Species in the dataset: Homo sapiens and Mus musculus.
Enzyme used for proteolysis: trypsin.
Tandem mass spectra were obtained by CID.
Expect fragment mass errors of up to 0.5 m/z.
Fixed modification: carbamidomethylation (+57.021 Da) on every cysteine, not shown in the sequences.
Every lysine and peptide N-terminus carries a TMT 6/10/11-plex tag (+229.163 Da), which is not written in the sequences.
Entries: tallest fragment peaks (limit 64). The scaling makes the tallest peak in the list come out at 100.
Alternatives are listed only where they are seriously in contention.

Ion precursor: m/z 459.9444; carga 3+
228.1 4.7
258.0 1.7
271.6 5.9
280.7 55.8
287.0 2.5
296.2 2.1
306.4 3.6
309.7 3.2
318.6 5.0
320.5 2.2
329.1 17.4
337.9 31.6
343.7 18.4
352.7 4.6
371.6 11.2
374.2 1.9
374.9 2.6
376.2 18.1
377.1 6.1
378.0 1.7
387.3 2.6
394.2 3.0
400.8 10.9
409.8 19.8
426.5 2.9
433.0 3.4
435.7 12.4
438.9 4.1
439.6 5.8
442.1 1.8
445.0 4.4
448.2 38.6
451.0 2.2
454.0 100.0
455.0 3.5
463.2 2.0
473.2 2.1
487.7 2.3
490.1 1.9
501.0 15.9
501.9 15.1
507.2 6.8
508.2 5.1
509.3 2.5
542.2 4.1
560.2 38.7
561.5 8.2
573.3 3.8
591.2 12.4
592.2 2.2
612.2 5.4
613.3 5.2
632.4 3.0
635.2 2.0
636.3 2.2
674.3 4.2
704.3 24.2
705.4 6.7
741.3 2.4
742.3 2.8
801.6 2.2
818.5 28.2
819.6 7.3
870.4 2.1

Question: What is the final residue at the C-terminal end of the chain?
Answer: K, that is, lysine.

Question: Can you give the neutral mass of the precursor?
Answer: 1376.811 Da, the result of (m/z minus 1.00728) times 3.

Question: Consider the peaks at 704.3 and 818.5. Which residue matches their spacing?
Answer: The gap is 114.2, which matches asparagine (N), residue mass 114.0.

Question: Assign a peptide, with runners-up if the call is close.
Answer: M[+15.9949]LTINPSK 0.99

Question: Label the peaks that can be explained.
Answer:
280.7 → y3++
337.9 → y4++
343.7 → b4-H2O++
376.2 → y1+
394.2 → y5++
400.8 → b5-H2O++
409.8 → b5++
435.7 → y6-H2O++
454.0 → parent-H2O+++
490.1 → b2+
560.2 → y3+
591.2 → b3+
592.2 → b3+ isotope
674.3 → y4+
704.3 → b4+
705.4 → b4+ isotope
818.5 → b5+
819.6 → b5+ isotope

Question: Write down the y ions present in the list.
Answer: y1, y3, y4 and y5.

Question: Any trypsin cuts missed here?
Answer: It has none.